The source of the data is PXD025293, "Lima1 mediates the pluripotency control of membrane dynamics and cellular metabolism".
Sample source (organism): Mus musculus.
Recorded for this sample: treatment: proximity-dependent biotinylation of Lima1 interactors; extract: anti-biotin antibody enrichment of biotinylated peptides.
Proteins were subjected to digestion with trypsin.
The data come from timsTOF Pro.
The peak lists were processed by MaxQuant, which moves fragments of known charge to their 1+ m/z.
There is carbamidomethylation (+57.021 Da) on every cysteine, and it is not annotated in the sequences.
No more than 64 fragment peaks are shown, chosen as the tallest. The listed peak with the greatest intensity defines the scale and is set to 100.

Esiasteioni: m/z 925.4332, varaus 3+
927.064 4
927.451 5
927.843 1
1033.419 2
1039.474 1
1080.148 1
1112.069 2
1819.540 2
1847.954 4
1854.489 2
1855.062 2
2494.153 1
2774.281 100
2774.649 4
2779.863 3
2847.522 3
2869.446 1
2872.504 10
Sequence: SLVLQRPQTWGDCVTWACHHWH (weak)
Neutral mass: 2773.278 Da
Fragment matches:
ion	m/z
prec	2774.281
y7	1033.419